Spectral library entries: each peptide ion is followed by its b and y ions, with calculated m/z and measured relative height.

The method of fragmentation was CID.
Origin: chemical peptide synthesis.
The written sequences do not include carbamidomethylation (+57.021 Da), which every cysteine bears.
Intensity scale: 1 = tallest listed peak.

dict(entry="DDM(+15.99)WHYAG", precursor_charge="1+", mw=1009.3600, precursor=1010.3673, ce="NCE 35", peaks=[(378.097, 0.02, "b3+"), (447.199, 0.08, "y4+"), (564.176, 0.02, "b4+"), (633.278, 0.03, "y5+"), (701.235, 0.36, "b5+"), (780.313, 0.14, "y6+"), (864.298, 1.00, "b6+"), (895.340, 0.48, "y7+"), (935.335, 0.73, "b7+")])

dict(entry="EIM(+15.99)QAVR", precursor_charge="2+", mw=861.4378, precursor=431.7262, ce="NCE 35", peaks=[(175.119, 1.00, "y1+"), (243.134, 0.05, "b2+"), (274.187, 0.56, "y2+"), (310.663, 0.39, "y5++"), (345.224, 0.33, "y3+"), (367.205, 0.01, "y6++"), (390.169, 0.14, "b3+"), (473.283, 0.54, "y4+"), (518.228, 0.01, "b4+"), (589.265, 0.03, "b5+"), (620.318, 0.16, "y5+"), (688.333, 0.04, "b6+")])

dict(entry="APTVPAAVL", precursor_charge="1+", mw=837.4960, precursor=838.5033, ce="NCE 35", peaks=[(369.213, 0.05, "b4+"), (466.266, 0.02, "b5+"), (470.297, 1.00, "y5+"), (537.303, 0.08, "b6+"), (569.366, 0.08, "y6+"), (608.340, 0.32, "b7+"), (670.413, 0.01, "y7+"), (707.409, 0.75, "b8+"), (767.466, 0.02, "y8+")])

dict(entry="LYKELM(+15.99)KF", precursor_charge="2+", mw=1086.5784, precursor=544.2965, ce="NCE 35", peaks=[(166.086, 0.07, "y1+"), (277.155, 0.26, "b2+"), (294.181, 0.21, "y2+"), (397.709, 0.14, "b6++"), (405.250, 0.10, "b3+"), (406.223, 0.76, "y6++"), (441.217, 0.17, "y3+"), (461.757, 0.31, "b7++"), (487.754, 0.74, "y7++"), (534.292, 0.36, "b4+"), (554.301, 0.14, "y4+"), (647.376, 0.29, "b5+"), (683.343, 0.50, "y5+"), (794.412, 0.45, "b6+"), (811.438, 1.00, "y6+"), (922.507, 0.14, "b7+"), (974.502, 0.10, "y7+")])

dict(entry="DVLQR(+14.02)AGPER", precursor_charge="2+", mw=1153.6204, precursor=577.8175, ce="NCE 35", peaks=[(175.119, 0.06, "y1+"), (215.103, 0.03, "b2+"), (304.162, 0.02, "y2+"), (328.187, 0.02, "b3+"), (401.214, 0.04, "y3+"), (414.228, 0.02, "y7++"), (456.245, 0.03, "b4+"), (458.236, 0.12, "y4+"), (470.770, 0.03, "y8++"), (520.304, 1.00, "y9++"), (529.273, 0.13, "y5+"), (626.362, 0.05, "b5+"), (697.399, 0.04, "b6+"), (754.421, 0.05, "b7+"), (851.473, 0.02, "b8+"), (980.516, 0.18, "b9+")])

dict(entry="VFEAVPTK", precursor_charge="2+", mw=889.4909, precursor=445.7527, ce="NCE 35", peaks=[(247.144, 0.41, "b2+"), (248.160, 0.06, "y2+"), (345.213, 0.17, "y3+"), (376.187, 0.09, "b3+"), (396.219, 0.14, "y7++"), (515.319, 0.20, "y5+"), (546.292, 0.08, "b5+"), (644.361, 1.00, "y6+"), (791.430, 0.08, "y7+")])

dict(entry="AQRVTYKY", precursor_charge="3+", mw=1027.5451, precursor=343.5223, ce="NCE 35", peaks=[(178.606, 0.04, "b3++"), (182.081, 0.06, "y1+"), (200.103, 0.09, "b2+"), (228.140, 0.10, "b4++"), (237.123, 0.04, "y3++"), (278.664, 0.10, "b5++"), (287.647, 0.05, "y4++"), (337.181, 0.01, "y5++"), (356.204, 0.08, "b3+"), (415.232, 1.00, "y6++"), (424.243, 0.09, "b7++"), (455.272, 0.04, "b4+"), (473.239, 0.22, "y3+"), (479.261, 0.57, "y7++"), (556.320, 0.02, "b5+"), (574.287, 0.18, "y4+"), (673.356, 0.01, "y5+")])

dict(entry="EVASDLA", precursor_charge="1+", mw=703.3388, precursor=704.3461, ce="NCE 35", peaks=[(229.118, 0.02, "b2+"), (300.155, 0.02, "b3+"), (387.187, 0.15, "b4+"), (405.198, 0.06, "y4+"), (476.235, 0.12, "y5+"), (502.214, 0.17, "b5+"), (615.298, 1.00, "b6+")])

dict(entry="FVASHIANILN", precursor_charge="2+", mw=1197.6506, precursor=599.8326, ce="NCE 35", peaks=[(246.145, 0.05, "y2+"), (247.144, 0.01, "b2+"), (271.640, 0.02, "b5++"), (318.181, 0.02, "b3+"), (328.182, 0.01, "b6++"), (359.229, 0.02, "y3+"), (420.722, 0.01, "b8++"), (441.246, 0.03, "y8++"), (473.272, 0.02, "y4+"), (476.764, 0.02, "y9++"), (477.264, 0.16, "b9++"), (533.806, 1.00, "b10++"), (542.272, 0.04, "b5+"), (544.309, 0.04, "y5+"), (655.356, 0.03, "b6+"), (726.393, 0.04, "b7+"), (840.436, 0.05, "b8+"), (881.484, 0.03, "y8+"), (952.521, 0.04, "y9+"), (953.520, 0.23, "b9+"), (1066.604, 0.16, "b10+")])